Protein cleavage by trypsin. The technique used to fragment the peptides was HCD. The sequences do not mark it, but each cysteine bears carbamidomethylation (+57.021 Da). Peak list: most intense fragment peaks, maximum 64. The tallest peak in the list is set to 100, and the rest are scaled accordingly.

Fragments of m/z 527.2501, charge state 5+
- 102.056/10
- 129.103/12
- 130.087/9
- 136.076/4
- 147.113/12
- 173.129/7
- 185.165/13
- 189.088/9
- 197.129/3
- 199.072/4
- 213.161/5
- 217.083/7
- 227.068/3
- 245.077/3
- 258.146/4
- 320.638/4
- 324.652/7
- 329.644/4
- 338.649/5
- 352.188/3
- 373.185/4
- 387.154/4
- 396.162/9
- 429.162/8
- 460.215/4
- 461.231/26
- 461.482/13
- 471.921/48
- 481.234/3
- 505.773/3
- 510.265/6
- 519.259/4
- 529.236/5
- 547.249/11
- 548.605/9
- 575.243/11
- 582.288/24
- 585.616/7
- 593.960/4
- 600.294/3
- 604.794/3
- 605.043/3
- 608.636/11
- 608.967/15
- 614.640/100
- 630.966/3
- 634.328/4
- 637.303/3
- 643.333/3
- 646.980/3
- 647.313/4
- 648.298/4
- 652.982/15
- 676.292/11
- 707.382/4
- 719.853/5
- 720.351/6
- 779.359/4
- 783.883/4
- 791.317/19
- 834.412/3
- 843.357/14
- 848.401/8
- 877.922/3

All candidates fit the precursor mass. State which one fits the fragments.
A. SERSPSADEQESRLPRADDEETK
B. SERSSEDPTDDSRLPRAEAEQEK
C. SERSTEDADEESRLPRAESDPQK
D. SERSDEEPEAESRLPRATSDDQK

The answer is SERSSEDPTDDSRLPRAEAEQEK, option B. Match counts for b and y ions: 4 for A, 16 for B, 5 for C and 6 for D.

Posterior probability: 99%
Fragment annotation: 102.056 -> imm E, 129.103 -> y1-H2O, 130.087 -> y1-NH3, 147.113 -> y1, 189.088 -> a2, 199.072 -> b2-H2O, 217.083 -> b2, 227.068 -> ED-H2O internal, 245.077 -> ED internal, 258.146 -> y2-H2O, 329.644 -> b6-H2O++, 338.649 -> b6++, 373.185 -> b3, 387.154 -> b7-H2O++, 396.162 -> b7++, 429.162 -> SEDP internal, 460.215 -> b4, 471.921 -> y12+++, 510.265 -> y13+++, 529.236 -> b5-H2O, 547.249 -> b5, 548.605 -> y14+++, 582.288 -> y15+++, 614.640 -> y16+++, 648.298 -> a6, 652.982 -> y17+++, 676.292 -> b6, 707.382 -> y12++, 791.317 -> b7